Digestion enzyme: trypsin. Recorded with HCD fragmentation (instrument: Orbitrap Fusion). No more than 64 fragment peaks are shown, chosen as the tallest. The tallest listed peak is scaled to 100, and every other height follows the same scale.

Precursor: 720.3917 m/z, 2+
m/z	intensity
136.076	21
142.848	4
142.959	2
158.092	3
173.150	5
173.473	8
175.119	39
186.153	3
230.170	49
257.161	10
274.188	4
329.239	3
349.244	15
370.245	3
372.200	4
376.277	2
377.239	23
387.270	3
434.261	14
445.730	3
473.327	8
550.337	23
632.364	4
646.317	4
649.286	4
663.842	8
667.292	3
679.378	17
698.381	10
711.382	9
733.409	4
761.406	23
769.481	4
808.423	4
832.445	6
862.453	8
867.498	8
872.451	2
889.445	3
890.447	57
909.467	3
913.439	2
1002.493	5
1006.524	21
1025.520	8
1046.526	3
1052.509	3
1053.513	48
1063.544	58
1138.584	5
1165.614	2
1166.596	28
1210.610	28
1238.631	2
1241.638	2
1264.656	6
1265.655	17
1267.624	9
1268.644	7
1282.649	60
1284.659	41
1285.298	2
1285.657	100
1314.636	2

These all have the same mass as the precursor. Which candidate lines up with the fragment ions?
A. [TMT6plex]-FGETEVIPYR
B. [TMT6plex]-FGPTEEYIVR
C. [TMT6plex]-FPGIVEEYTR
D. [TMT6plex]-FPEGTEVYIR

Answer: B ([TMT6plex]-FGPTEEYIVR). How many b and y ions does each candidate match? 6 for A, 17 for B, 5 for C and 8 for D.

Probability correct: 99%
Annotated peaks:
136.076 immonium Y
158.092 y1-NH3
175.119 y1
230.170 cleaved tag
257.161 y2-NH3
274.188 y2
349.244 a1
370.245 y3-NH3
377.239 b1
387.270 y3
434.261 b2
550.337 y4
632.364 b4
679.378 y5
711.382 prec-H2O++
733.409 a5
761.406 b5
808.423 y6
862.453 a6
890.447 b6
909.467 y7
1006.524 y8
1025.520 a7
1046.526 y9-NH3
1053.513 b7
1063.544 y9
1166.596 b8
1265.655 b9